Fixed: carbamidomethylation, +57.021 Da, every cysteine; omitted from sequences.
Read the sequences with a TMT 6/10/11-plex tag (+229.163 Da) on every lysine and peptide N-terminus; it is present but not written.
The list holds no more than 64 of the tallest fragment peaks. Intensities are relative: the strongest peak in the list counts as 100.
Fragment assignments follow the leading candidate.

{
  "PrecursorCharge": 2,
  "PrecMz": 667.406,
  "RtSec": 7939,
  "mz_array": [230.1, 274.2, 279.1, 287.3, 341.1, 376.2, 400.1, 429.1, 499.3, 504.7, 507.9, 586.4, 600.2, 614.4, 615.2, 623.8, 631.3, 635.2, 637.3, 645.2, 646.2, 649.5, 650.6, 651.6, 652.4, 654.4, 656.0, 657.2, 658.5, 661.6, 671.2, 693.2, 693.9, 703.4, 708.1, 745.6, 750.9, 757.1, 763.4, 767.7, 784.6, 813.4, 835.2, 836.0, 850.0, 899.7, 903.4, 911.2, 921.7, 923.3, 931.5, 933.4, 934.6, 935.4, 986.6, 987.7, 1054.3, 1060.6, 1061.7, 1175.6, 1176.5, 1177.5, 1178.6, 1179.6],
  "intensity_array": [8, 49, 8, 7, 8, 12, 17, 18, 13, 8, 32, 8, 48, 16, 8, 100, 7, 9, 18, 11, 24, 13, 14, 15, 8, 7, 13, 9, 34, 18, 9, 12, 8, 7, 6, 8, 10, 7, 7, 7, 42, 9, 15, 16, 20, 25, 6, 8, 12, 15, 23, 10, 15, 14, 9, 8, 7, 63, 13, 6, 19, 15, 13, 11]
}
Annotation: 274.2 (y2); 835.2 (y7); 934.6 (y8); 287.3 (b1); 400.1 (b2); 499.3 (b3); 600.2 (b4); 671.2 (b5); 784.6 (b6); 931.5 (b7); 1060.6 (b8); 654.4 (b5-NH3); 903.4 (a7); 658.5 (precursor-H2O++); 1061.7 (b8 isotope)
Possible identities:
  GLVTALFEVR (confidence 99%)
Molecular formula: C59[13C]4H105N14[15N]O16; Theoretical neutral mass: 1332.7968 Da; Share of listed intensity explained: 35%; Bond coverage: 8 of 9; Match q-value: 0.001; Order taken from the database: V9-R10

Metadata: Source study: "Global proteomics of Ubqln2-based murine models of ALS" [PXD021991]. Species in the dataset: Homo sapiens and Mus musculus. The sample: material: hippocampus; tmt channels: Ubqln2 knockout and wild type littermates mixed; method: TMT10-plex SPS-MS3, Orbitrap Fusion; fraction: 1. Proteins were digested with trypsin. Ion dissociation was performed by CID. MS2 resolution: low (0.5 m/z tolerance).